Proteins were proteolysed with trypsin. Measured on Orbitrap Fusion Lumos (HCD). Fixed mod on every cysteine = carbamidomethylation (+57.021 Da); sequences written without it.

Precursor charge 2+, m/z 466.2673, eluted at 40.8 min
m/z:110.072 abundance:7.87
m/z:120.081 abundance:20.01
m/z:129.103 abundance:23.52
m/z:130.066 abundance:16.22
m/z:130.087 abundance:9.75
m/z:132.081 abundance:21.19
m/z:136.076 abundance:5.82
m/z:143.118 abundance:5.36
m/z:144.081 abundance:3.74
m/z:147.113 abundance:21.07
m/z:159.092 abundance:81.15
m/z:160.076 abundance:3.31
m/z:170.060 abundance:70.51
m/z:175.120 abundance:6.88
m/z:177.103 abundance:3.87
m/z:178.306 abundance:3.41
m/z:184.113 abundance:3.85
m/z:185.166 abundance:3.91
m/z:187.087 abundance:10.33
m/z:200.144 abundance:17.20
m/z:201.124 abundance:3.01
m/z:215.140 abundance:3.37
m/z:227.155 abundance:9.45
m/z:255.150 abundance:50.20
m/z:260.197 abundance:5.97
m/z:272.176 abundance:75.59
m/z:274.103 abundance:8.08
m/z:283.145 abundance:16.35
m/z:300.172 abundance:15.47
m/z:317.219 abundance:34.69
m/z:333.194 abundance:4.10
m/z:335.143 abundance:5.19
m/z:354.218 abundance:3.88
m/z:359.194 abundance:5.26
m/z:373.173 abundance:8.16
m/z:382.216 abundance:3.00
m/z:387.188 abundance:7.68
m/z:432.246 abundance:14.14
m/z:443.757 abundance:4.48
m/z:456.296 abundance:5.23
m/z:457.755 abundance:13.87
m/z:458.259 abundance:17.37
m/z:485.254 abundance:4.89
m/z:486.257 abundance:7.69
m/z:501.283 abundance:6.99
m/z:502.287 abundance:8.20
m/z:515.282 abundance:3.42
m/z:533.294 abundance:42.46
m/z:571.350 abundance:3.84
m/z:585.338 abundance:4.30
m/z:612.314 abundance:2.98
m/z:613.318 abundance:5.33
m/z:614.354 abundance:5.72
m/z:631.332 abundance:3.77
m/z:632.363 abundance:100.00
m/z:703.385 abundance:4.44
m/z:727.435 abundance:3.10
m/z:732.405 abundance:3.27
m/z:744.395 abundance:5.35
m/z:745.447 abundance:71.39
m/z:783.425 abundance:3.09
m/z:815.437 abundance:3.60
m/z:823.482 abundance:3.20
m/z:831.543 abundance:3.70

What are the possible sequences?
1) WLVTDGLK | 0.99

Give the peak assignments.
ion	m/z
y1-H2O+	129.103
y1-NH3+	130.087
y1+	147.113
Imm-W	159.092
int VT	201.124
y2+	260.197
a2+	272.176
int TDG	274.103
b2+	300.172
y3+	317.219
int VTDG	373.173
int TDGL	387.188
y4+	432.246
p-NH3++	457.755
y5-H2O+	515.282
y5+	533.294
y6-H2O+	614.354
y6+	632.363
y7-H2O+	727.435
y7+	745.447

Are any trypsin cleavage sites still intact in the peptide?
No missed sites.

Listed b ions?
b2.

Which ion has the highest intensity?
m/z 632.363 is identified as y6+, representing the last 6 residues (VTDGLK), charge 1+.